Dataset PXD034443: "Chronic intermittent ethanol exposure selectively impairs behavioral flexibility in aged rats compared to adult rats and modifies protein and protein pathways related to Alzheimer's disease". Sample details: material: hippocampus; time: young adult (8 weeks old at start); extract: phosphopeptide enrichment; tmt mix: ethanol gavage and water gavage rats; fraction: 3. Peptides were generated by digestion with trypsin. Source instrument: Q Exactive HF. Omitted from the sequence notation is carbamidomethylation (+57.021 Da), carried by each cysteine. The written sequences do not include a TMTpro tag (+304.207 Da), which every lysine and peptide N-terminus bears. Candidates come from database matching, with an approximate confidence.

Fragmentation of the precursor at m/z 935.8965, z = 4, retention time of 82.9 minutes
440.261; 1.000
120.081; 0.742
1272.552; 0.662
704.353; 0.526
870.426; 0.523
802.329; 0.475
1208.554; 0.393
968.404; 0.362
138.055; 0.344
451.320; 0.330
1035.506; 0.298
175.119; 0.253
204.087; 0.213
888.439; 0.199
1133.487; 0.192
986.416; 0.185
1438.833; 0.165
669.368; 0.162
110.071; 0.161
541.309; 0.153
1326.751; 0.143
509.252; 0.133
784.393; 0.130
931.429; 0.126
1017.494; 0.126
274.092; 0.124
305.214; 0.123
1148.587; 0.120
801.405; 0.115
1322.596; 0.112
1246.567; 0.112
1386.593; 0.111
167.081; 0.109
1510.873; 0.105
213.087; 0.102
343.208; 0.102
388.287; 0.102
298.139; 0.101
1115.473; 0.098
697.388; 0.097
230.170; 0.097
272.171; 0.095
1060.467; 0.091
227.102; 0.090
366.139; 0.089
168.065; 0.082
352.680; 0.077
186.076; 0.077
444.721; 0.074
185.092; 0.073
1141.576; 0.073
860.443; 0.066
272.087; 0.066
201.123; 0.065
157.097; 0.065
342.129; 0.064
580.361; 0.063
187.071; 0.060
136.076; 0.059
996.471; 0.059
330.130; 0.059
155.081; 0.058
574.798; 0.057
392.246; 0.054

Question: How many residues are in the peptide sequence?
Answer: The peptide has 32 residues.

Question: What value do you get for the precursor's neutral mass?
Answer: 3739.557 Da, found by subtracting 1.00728 from the m/z and multiplying the difference by 4.

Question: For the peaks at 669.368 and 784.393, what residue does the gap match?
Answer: Subtraction gives 115.025, which matches the residue mass of aspartate (D) (115.027).

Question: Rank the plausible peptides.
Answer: SQS[Phospho]DPSFLSDSSATSTDAGENPDEM[Oxidation]DQTPPAR, fairly high, 95%

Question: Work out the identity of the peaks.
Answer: {"175.119": "y(1)", "343.208": "y(3)", "440.261": "y(4)", "541.309": "y(5)", "669.368": "y(6)", "784.393": "y(7)", "931.429": "y(8)", "1060.467": "y(9)", "1272.552": "y(11)", "1386.593": "y(12)", "392.246": "b(1)", "802.329": "b(4)", "986.416": "b(6)", "1133.487": "b(7)", "1246.567": "b(8)", "996.471": "y(9)-CH4SO", "1208.554": "y(11)-CH4SO", "1322.596": "y(12)-CH4SO", "704.353": "b(4)-H3PO4", "801.405": "b(5)-H3PO4", "888.439": "b(6)-H3PO4", "968.404": "b(6)-H2O", "1035.506": "b(7)-H3PO4", "1115.473": "b(7)-H2O", "1148.587": "b(8)-H3PO4", "157.097": "internal-PS-CO", "167.081": "internal-PS-H2O", "185.092": "internal-PS", "187.071": "internal-DA", "201.123": "internal-LS", "213.087": "internal-DP", "342.129": "internal-PDE", "120.081": "imm. F", "305.214": "tag ion"}